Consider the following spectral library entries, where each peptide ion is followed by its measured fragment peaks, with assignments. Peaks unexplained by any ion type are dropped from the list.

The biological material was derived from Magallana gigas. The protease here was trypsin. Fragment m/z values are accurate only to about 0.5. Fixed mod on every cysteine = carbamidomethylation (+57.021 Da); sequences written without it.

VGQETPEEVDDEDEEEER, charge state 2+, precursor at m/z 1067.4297
414.25 | 5 b4
497.32 | 12 b5-H2O
515.27 | 7 b5
562.22 | 6 y4
691.44 | 9 y5
806.40 | 10 y6
810.57 | 12 y13(2+)
852.49 | 8 b8-H2O
861.07 | 7 y14(2+)
870.36 | 5 b8
935.40 | 13 y7
936.46 | 5 y7 M+1
951.53 | 7 b9-H2O
952.42 | 7 b9-NH3
969.45 | 9 b9
1050.43 | 28 y8
1051.43 | 8 y8 M+1
1058.44 | 9 parent-H2O(2+)
1165.44 | 45 y9
1166.41 | 21 y9 M+1
1199.62 | 5 b11
1264.52 | 22 y10
1265.47 | 14 y10 M+1
1393.51 | 12 y11
1394.51 | 10 y11 M+1
1443.61 | 5 b13
1619.68 | 100 y13
1620.67 | 75 y13 M+1
1702.72 | 4 y14-H2O
1720.67 | 16 y14
1721.69 | 11 y14 M+1
Reliability: firm, 99%

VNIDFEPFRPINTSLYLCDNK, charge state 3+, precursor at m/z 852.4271
718.32 | 16 b6
797.63 | 8 y13(2+)
812.43 | 19 y6
813.46 | 8 y6 M+1
815.81 | 7 b14(2+)
871.34 | 9 y14(2+)
919.68 | 100 y15(2+)
984.18 | 44 y16(2+)
1057.72 | 37 y17(2+)
1115.19 | 73 y18(2+)
1171.83 | 57 y19(2+)
1228.82 | 7 y20(2+)
Reliability: firm, 99%

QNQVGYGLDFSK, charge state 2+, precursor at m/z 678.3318
354.18 | 10 b3-NH3
371.20 | 3 b3
381.28 | 3 y3
453.20 | 6 b4-NH3
470.19 | 4 b4
496.24 | 5 y4
510.21 | 8 b5-NH3
666.17 | 26 y6
667.31 | 6 y6 M+1
669.52 | 100 parent-H2O(2+)
730.38 | 2 b7-NH3
829.41 | 5 y7
830.48 | 2 y7 M+1
886.40 | 28 y8
887.41 | 14 y8 M+1
985.44 | 8 y9
986.44 | 3 y9 M+1
1113.58 | 4 y10
Reliability: firm, 99%